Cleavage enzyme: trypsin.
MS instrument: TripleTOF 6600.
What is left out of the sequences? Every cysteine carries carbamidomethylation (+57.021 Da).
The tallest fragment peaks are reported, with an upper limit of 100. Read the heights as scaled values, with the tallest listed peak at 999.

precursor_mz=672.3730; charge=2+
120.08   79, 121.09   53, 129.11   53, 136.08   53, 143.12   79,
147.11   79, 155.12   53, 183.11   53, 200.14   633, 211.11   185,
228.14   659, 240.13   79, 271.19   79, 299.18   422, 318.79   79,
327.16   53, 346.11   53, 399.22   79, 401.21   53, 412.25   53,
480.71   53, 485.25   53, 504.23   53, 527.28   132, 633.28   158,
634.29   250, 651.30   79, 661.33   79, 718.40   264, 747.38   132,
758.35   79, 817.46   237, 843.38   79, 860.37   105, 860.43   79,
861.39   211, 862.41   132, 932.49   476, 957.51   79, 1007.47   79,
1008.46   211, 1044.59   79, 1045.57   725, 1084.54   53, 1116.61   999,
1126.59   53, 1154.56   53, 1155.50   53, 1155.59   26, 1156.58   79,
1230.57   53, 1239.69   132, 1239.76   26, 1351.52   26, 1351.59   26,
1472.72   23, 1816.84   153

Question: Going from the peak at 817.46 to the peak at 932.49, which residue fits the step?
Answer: The distance between the peaks is 115.03, which fits the residue mass of aspartate (D), 115.03.

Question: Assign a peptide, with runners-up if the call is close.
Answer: {"NLALDVTEEVLK": "firm, 99%"}

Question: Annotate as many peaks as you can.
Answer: y1+ = 147.11, a2+ = 200.14, b2-NH3+ = 211.11, b2+ = 228.14, b3+ = 299.18, b4+ = 412.25, b5+ = 527.28, y6+ = 718.40, y7+ = 817.46, y8+ = 932.49, y9+ = 1045.57, b10+ = 1084.54, y10+ = 1116.61

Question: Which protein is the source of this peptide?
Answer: Polyadenylate-binding protein (CEY00_Acc16902, A0A2R6PXM2), residues 198 to 209.

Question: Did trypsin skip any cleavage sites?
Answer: Missed cleavages: none.

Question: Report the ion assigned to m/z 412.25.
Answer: You are looking at b4+ at m/z 412.25, which corresponds to the first 4 residues (NLAL), charge 1+.

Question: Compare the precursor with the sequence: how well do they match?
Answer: Compared with the calculated m/z (672.3745), the error amounts to -2.2 ppm.